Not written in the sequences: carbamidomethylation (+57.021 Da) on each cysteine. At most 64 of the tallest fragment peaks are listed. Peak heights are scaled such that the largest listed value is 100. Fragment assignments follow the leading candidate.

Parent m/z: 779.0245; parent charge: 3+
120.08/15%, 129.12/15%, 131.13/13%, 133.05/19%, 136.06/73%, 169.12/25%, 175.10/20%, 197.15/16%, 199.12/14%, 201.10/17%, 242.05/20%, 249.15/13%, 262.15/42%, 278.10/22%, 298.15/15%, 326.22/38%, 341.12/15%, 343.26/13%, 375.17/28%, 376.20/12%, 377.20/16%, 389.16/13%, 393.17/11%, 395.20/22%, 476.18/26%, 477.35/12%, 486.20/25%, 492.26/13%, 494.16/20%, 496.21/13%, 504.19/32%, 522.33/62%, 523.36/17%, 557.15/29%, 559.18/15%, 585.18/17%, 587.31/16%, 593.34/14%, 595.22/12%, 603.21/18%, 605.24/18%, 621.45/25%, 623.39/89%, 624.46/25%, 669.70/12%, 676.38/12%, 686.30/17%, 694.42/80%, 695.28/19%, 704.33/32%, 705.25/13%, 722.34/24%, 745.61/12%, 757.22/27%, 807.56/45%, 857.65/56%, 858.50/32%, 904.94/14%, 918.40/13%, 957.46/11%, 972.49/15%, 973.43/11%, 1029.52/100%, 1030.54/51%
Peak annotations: 120.08 = immonium F; 136.06 = immonium Y; 175.10 = y1; 262.15 = y2; 341.12 = b4-H2O; 375.17 = y3; 504.19 = b5-H2O; 522.33 = y4; 523.36 = y4 13C; 623.39 = y5; 624.46 = y5 13C; 676.38 = y6-H2O; 694.42 = y6; 695.28 = y6 13C; 704.33 = b7-H2O; 705.25 = b7-H2O 13C; 722.34 = b7; 807.56 = y14++; 857.65 = y7 or y15++; 918.40 = b9; 972.49 = y8; 973.43 = y8 13C; 1029.52 = y9; 1030.54 = y9 13C
Matches:
  EDGGYVTPVECVGDYATFISR, 99%
Calculated mass: 2334.0474 Da
Mass error: +1.8 ppm
Bond coverage: 10 of 20
Neutral mass: 2334.052 Da

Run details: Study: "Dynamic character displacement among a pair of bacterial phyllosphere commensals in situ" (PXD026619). Organisms in this study: Rhizobium sp. Leaf68 and Sphingomonas sp. Leaf257. Protease for the digest: trypsin. Instrument = Orbitrap Fusion; fragmentation = HCD. MS2 resolution: low (0.5 m/z tolerance).